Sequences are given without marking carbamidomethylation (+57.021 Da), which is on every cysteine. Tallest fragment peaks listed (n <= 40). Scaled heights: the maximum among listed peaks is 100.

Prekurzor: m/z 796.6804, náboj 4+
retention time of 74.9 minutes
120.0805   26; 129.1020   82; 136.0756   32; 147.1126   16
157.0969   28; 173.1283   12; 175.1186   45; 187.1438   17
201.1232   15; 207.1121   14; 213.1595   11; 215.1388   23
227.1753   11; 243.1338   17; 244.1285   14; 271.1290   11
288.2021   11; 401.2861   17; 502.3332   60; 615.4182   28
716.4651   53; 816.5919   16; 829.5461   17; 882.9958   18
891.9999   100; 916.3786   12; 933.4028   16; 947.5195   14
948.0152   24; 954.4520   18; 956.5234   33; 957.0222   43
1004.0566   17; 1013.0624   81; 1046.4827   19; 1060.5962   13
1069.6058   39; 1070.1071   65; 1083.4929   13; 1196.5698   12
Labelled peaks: 120.0805 (Imm-F); 129.1020 (a2); 157.0969 (b2); 175.1186 (y1); 187.1438 (internal-LT-28); 215.1388 (internal-LT); 227.1753 (internal-LL); 243.1338 (internal-IE); 244.1285 (b3); 288.2021 (y2); 401.2861 (y3); 502.3332 (y4); 615.4182 (y5); 716.4651 (y6); 829.5461 (y7); 882.9958 (y15-18^2); 891.9999 (y15^2); 916.3786 (b9-17); 933.4028 (b9); 947.5195 (y16-18^2); 948.0152 (y16-17^2); 956.5234 (y16^2); 957.0222 (y16^2+i); 1004.0566 (y17-18^2); 1013.0624 (y17^2); 1046.4827 (b10); 1060.5962 (y18-18^2); 1069.6058 (y18^2); 1070.1071 (y18^2+i)
Peptide matches:
#1 GVSFDQANNLLIEPARIEEEELTLTILR: confident
Mods: none; Precursor mass error: +3.2 ppm; Matched intensity: 85%; Backbone bonds with an ion: 14 of 27; Protein: Protein scribble homolog (SCRIB, Q14160); Protein's organism: Homo sapiens; Measured neutral mass: 3182.692 Da; Order taken from the database: G1-V2, F4-N9, P14-E21

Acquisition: Sample: Homo sapiens. The sample: clinical group: histologically normal; time: fetal; material: testis; extract: basic reversed-phase peptide fractionation; method: basic reversed-phase fractionation, LTQ Orbitrap Elite; fraction: 27. Digest: trypsin. Frag. method: HCD.